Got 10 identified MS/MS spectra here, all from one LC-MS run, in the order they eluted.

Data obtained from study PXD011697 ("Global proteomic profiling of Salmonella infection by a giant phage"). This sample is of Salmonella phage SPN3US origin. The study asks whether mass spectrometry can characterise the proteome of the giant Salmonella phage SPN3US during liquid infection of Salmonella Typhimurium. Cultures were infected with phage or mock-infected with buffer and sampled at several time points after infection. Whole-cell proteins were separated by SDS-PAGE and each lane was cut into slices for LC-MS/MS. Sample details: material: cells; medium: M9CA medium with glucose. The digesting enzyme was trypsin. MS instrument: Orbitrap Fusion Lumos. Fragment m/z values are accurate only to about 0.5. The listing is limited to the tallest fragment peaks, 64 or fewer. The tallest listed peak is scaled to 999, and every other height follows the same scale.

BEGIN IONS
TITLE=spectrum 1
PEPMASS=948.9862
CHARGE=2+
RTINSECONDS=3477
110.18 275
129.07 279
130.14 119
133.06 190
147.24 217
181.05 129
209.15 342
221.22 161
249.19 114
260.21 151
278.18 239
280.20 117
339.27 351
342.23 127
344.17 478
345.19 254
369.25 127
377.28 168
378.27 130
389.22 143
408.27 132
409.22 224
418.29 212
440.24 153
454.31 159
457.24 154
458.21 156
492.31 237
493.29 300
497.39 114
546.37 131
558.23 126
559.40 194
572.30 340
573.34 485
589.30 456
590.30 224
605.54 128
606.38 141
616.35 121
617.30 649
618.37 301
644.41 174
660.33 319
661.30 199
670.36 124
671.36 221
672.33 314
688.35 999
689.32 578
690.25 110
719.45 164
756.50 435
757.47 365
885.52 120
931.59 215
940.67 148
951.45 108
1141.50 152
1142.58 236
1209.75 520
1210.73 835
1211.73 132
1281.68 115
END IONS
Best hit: TFC(+57.02)AHAPGAVEPLQSAIK (confidence 99%)
Peak identities:
* 110.18 = immonium H
* 129.07 = y1-H2O
* 147.24 = y1
* 221.22 = a2
* 249.19 = b2
* 260.21 = y2
* 409.22 = b3
* 418.29 = y4
* 457.24 = b9²⁺
* 493.29 = y9²⁺
* 546.37 = y5
* 589.30 = a5
* 605.54 = y12²⁺
* 617.30 = b5
* 618.37 = b5+i
* 660.33 = a6
* 670.36 = b6-H2O
* 688.35 = b6
* 689.32 = b6+i
* 756.50 = y7
* 885.52 = y8
* 1141.50 = b11
* 1209.75 = y12

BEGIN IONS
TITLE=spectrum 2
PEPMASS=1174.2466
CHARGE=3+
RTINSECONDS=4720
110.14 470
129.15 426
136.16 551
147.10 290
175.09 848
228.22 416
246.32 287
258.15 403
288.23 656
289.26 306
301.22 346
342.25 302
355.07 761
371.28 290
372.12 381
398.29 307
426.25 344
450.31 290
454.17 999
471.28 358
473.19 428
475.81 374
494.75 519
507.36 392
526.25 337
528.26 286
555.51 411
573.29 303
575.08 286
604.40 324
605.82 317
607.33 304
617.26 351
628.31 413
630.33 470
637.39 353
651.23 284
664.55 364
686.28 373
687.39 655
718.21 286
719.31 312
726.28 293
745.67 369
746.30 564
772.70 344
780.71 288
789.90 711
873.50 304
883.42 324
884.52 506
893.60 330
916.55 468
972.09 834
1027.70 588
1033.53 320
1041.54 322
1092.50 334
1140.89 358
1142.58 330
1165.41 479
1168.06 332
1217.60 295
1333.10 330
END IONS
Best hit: ARPEQNFLGIEVHSPGVGAC(+57.02)LASANEEGVENLR (confidence 90%)
Peak identities:
* 110.14 = immonium H
* 175.09 = y1
* 228.22 = b2
* 288.23 = y2
* 454.17 = b4
* 507.36 = b9²⁺
* 628.31 = b11²⁺
* 630.33 = y5
* 687.39 = y6
* 789.90 = b14²⁺
* 893.60 = y26³⁺
* 916.55 = b17²⁺
* 972.09 = y19²⁺
* 1217.60 = y11

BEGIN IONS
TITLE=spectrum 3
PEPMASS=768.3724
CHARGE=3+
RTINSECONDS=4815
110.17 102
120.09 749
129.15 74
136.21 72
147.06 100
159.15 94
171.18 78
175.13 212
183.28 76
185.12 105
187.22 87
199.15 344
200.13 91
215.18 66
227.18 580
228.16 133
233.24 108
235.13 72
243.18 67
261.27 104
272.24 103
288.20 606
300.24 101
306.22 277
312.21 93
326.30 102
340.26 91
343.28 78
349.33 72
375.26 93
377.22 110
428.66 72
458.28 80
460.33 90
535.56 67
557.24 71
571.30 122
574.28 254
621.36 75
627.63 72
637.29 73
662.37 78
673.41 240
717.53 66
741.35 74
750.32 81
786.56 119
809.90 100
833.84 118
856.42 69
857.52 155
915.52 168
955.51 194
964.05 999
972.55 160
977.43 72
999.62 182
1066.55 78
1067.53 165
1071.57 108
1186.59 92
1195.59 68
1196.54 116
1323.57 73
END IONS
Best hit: ASFAPYNTQHDVDALVNAVDR (confidence 99%)
Peak identities:
* 110.17 = immonium H
* 120.09 = immonium F
* 136.21 = immonium Y
* 159.15 = b2
* 175.13 = y1
* 272.24 = y2-H2O
* 306.22 = b3
* 377.22 = b4
* 460.33 = y4
* 557.24 = y5-NH3
* 574.28 = y5
* 637.29 = b6
* 662.37 = y12²⁺
* 673.41 = y6
* 717.53 = y13-H2O²⁺
* 786.56 = y7
* 833.84 = y15²⁺
* 856.42 = b16-H2O²⁺
* 857.52 = y8
* 915.52 = y16²⁺
* 964.05 = y17²⁺
* 972.55 = y9
* 999.62 = y18²⁺
* 1071.57 = y10
* 1186.59 = y11
* 1323.57 = y12

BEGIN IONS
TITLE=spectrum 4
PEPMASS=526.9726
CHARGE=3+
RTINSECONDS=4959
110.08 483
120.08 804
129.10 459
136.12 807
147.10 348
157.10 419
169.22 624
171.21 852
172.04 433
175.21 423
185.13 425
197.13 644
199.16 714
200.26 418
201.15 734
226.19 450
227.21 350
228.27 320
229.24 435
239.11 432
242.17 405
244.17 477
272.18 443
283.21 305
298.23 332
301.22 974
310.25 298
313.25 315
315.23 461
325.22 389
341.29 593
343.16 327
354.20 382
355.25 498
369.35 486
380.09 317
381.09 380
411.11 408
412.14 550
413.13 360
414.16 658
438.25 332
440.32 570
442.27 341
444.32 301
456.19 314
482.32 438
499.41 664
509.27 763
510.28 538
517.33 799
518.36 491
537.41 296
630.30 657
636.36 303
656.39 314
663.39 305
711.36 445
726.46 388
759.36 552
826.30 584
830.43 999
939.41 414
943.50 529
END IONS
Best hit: VVVAAPVIAELNMPR (confidence 99%)
Peak identities:
* 157.10 = y1-H2O
* 171.21 = a2
* 175.21 = y1
* 199.16 = b2
* 272.18 = y2
* 298.23 = b3
* 369.35 = b4
* 440.32 = b5
* 517.33 = y4
* 537.41 = b6
* 630.30 = y5
* 636.36 = b7
* 759.36 = y6
* 830.43 = y7
* 943.50 = y8

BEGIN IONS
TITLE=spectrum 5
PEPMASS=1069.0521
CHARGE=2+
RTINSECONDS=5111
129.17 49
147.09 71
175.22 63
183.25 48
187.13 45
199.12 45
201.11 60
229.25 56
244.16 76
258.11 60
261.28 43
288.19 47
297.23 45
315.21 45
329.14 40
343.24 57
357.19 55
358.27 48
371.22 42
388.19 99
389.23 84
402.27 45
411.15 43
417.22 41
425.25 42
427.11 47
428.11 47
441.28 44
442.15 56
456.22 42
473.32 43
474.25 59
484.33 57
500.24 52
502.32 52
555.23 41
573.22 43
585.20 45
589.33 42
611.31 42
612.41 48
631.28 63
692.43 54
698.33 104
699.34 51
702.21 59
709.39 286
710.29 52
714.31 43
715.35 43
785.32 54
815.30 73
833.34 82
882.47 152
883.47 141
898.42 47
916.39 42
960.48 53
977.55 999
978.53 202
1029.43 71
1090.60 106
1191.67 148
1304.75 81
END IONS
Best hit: LDSEGAEMLTIPGNPPNLLR (confidence 99%)
Peak identities:
* 175.22 = y1
* 201.11 = a2
* 229.25 = b2
* 417.22 = a4
* 427.11 = b4-H2O
* 474.25 = a5
* 484.33 = b5-H2O
* 502.32 = b5
* 555.23 = b6-H2O
* 573.22 = b6
* 612.41 = y5
* 692.43 = y6-NH3
* 702.21 = b7
* 709.39 = y6
* 710.29 = y6+i
* 815.30 = b8-H2O
* 833.34 = b8
* 960.48 = y9-NH3
* 977.55 = y9
* 978.53 = y9+i
* 1029.43 = b10-H2O
* 1090.60 = y10
* 1191.67 = y11
* 1304.75 = y12

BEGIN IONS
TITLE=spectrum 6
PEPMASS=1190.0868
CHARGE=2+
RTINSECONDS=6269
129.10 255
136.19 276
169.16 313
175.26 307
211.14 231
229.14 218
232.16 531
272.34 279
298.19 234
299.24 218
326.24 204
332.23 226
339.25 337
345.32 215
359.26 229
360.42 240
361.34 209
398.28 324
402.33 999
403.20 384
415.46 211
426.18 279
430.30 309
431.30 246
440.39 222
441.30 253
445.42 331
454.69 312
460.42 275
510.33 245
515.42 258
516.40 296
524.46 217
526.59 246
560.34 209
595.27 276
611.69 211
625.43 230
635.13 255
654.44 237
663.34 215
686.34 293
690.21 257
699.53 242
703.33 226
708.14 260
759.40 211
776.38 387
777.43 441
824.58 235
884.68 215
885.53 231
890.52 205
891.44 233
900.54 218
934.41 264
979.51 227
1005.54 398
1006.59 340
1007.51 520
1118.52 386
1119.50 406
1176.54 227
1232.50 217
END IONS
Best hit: NTM(+15.99)DNGATVLDILGGDNFIGLGR (confidence 90%)
Peak identities:
* 175.26 = y1
* 232.16 = y2
* 345.32 = y3
* 402.33 = y4
* 403.20 = y4+i
* 515.42 = y5
* 703.33 = b7-NH3
* 759.40 = y7-NH3
* 776.38 = y7
* 891.44 = y8
* 1005.54 = y10
* 1118.52 = y11

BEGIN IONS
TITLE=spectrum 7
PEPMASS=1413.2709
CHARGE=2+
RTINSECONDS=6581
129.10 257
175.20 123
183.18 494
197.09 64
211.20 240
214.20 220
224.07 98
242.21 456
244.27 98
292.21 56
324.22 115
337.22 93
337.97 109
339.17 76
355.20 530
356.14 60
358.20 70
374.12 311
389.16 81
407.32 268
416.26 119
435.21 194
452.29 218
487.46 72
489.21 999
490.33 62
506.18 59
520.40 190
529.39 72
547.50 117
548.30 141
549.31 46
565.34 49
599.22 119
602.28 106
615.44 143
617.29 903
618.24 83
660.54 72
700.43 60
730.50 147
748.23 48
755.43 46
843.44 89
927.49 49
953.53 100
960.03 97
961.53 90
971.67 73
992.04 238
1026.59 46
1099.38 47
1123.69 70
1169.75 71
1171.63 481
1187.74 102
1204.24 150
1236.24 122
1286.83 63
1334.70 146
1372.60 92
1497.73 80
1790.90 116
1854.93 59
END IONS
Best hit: QLLPIYDKPM(+15.99)IYYPLSTLMLAGIR (confidence 99%)
Peak identities:
* 175.20 = y1
* 214.20 = a2
* 224.07 = b2-H2O
* 242.21 = b2
* 337.22 = b3-H2O
* 355.20 = b3
* 356.14 = b3+i
* 416.26 = y4
* 435.21 = b4-NH3
* 452.29 = b4
* 529.39 = y5
* 547.50 = b5-H2O
* 548.30 = b5-NH3
* 549.31 = b5-NH3+i
* 565.34 = b5
* 660.54 = y6
* 700.43 = a6
* 755.43 = y7-H2O
* 843.44 = b7
* 953.53 = b8-H2O
* 961.53 = y9
* 971.67 = b8
* 992.04 = y17²⁺
* 1171.63 = y11
* 1187.74 = y20²⁺ or a10
* 1236.24 = y21²⁺
* 1334.70 = y12
* 1497.73 = y13
* 1854.93 = y16

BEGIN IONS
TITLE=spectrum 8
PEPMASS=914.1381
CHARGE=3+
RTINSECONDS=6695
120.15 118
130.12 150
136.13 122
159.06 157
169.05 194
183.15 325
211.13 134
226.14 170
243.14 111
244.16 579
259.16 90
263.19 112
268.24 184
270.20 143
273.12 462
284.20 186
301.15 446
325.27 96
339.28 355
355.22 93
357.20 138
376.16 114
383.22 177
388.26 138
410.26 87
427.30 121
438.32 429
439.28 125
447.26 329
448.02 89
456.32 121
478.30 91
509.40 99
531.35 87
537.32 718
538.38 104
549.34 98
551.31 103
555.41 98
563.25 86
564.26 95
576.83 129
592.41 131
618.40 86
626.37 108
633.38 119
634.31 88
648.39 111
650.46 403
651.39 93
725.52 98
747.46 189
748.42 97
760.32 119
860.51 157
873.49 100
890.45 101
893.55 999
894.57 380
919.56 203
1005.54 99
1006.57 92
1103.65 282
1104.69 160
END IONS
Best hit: NWSGFGGALDM(+15.99)LEENPLPAVAVVIPK (confidence 99%)
Peak identities:
* 120.15 = immonium F
* 159.06 = immonium W
* 226.14 = y2-H2O
* 244.16 = y2
* 273.12 = a2
* 301.15 = b2
* 339.28 = y3-H2O
* 357.20 = y3
* 388.26 = b3
* 438.32 = y4-H2O
* 447.26 = y9²⁺
* 456.32 = y4
* 537.32 = y5-H2O
* 555.41 = y5
* 564.26 = a5
* 626.37 = y6
* 725.52 = y7
* 760.32 = b8-NH3
* 890.45 = b9
* 893.55 = y9
* 894.57 = y9+i
* 1005.54 = b10
* 1103.65 = y11
* 1104.69 = y11+i

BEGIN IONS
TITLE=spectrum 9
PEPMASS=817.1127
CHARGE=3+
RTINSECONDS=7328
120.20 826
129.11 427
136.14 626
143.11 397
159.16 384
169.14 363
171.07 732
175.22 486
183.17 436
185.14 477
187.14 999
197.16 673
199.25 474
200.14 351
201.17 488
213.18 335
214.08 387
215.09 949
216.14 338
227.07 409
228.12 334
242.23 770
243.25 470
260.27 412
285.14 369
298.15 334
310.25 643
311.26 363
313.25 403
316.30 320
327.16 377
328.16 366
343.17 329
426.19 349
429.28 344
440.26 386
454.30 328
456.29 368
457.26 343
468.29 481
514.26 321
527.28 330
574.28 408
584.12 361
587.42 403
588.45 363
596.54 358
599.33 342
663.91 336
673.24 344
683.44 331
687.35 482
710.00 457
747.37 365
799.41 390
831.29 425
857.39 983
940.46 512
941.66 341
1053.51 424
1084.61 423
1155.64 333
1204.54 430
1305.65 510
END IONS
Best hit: LPASVELDDLLQAGGIGLLNAVDR (confidence 90%)
Peak identities:
* 175.22 = y1
* 183.17 = a2
* 468.29 = b5
* 574.28 = y5
* 683.44 = b13²⁺
* 687.35 = y6
* 857.39 = y8
* 940.46 = b9
* 1053.51 = b10
* 1084.61 = y11
* 1155.64 = y12

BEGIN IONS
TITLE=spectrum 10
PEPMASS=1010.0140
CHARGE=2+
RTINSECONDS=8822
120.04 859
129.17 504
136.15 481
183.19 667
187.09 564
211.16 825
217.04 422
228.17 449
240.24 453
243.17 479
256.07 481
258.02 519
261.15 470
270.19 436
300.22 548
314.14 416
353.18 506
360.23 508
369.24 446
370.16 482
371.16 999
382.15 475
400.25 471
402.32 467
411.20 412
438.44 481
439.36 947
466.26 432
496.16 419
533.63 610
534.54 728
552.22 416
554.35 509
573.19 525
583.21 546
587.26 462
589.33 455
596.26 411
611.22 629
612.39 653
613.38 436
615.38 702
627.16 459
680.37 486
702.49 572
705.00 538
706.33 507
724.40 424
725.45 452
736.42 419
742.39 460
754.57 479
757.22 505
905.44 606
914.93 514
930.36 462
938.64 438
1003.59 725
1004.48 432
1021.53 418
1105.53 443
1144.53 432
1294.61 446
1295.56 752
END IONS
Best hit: ELQLMVEASLDGWLTTGR (confidence 90%)
Peak identities:
* 243.17 = b2
* 353.18 = b3-H2O
* 371.16 = b3
* 466.26 = b4-H2O
* 615.38 = b5
* 905.44 = y8
* 1105.53 = y10